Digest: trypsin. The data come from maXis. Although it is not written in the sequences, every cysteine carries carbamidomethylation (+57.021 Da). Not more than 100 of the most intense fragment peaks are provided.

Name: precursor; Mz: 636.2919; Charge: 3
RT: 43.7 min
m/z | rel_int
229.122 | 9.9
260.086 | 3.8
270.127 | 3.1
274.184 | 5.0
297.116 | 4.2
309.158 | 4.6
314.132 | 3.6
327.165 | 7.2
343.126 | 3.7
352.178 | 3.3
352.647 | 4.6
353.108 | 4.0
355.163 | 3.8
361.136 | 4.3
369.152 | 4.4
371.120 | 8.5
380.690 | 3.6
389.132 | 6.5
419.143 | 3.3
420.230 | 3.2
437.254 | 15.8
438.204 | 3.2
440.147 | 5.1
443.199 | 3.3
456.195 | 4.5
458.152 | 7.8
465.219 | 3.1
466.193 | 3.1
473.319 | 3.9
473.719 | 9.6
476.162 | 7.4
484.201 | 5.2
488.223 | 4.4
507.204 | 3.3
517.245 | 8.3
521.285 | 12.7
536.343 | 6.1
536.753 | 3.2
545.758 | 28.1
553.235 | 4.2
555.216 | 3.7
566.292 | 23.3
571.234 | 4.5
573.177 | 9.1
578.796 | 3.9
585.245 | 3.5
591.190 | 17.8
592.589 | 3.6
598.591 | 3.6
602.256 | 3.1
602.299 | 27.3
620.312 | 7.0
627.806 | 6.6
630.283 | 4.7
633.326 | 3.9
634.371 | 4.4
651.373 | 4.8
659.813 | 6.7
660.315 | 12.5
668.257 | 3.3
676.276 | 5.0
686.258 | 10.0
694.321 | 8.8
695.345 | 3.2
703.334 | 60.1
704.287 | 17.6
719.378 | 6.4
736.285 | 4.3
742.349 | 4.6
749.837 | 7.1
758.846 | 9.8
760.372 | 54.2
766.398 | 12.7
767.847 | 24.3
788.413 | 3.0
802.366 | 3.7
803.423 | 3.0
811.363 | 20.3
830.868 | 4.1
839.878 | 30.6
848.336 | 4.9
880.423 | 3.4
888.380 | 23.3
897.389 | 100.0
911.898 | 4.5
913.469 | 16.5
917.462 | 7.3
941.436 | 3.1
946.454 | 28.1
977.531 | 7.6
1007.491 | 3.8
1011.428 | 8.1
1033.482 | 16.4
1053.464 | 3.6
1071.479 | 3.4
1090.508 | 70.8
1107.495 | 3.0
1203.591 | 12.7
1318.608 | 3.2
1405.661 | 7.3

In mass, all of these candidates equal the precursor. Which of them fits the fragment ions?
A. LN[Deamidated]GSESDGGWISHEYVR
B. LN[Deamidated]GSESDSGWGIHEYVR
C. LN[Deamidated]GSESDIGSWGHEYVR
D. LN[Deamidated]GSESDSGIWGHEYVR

C
Totals of matched b and y ions: 16 for A, 17 for B, 22 for C and 20 for D.

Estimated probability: 0.99
Peaks accounted for: y16 2+ (897.389), y9 (1090.508), y12 2+ (703.334), y6 (760.372), y15 2+ (839.878), y9 2+ (545.758), y7 (946.454), y10 2+ (602.299), y13 2+ (767.847), y4 (566.292), y16-H2O 2+ (888.380), y14 2+ (811.363), y8 (1033.482), y3 (437.254), y10 (1203.591), b7-H2O (686.258), b2 (229.122), y13-H2O 2+ (758.846), y12-H2O 2+ (694.321), y8 2+ (517.245), y12 (1405.661), y11 2+ (659.813), int. N[Deamidated]GSE (389.132), b5-H2O (484.201), y2 (274.184), precursor-H2O 3+ (630.283), b6-H2O (571.234), int. GSES (361.136), y15-H2O 2+ (830.868), int. N[Deamidated]GS (260.086), b4-H2O (355.163), y14-H2O 2+ (802.366), y6 2+ (380.690), y5 2+ (352.178), int. SESD (419.143), y11 (1318.608), y9-H2O 2+ (536.753), y3-NH3 (420.230), y7-NH3 2+ (465.219)